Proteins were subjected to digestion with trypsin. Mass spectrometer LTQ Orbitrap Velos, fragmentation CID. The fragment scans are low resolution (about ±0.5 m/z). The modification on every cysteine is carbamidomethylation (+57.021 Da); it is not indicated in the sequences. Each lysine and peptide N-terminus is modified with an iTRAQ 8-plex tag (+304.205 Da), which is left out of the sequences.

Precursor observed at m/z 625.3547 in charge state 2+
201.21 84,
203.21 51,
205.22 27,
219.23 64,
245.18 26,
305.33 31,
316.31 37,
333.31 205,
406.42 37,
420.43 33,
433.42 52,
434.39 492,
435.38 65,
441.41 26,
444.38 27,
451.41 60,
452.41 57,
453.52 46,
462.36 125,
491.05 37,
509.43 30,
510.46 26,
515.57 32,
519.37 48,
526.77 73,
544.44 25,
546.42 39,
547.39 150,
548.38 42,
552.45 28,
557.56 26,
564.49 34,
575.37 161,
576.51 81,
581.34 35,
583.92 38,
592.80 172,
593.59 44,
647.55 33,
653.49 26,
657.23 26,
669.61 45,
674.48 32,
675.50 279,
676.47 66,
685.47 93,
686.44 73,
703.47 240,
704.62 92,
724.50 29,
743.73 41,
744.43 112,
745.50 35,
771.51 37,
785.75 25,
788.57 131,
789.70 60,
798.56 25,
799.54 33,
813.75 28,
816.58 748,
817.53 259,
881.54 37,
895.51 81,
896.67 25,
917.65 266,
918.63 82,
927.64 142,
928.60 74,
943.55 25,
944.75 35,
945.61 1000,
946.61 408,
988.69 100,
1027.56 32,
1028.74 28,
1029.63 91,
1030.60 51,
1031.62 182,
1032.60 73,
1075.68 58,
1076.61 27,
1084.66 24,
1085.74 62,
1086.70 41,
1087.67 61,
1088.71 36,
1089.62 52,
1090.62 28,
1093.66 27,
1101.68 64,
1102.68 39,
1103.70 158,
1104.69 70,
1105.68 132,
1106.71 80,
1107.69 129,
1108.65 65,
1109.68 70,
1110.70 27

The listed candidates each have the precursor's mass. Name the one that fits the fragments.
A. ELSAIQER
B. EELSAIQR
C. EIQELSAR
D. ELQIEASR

D, that is, ELQIEASR. Matching b and y ions: 6 for A, 4 for B, 9 for C and 12 for D.

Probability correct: 0.99
Assignments: y(7) at 816.58, b(1) at 434.39, b(3) at 675.50, b(5) at 917.65, y(7) isotope at 817.53, y(6) at 703.47, y(3) at 333.31, y(5) at 575.37, b(2) at 547.39, b(4) at 788.57, y(4) at 462.36, b(6) at 988.69, y(6)-H2O at 685.47, y(6) isotope at 704.62, b(5) isotope at 918.63, y(5) isotope at 576.51, b(3) isotope at 676.47, b(1) isotope at 435.38, b(4) isotope at 789.70, b(7) at 1075.68, a(2) at 519.37, b(2) isotope at 548.38, a(1) at 406.42, y(3)-NH3 at 316.31, a(3) at 647.55, y(7)-NH3 at 799.54, b(7) isotope at 1076.61, y(4)-H2O at 444.38, y(2)-NH3 at 245.18, y(7)-H2O at 798.56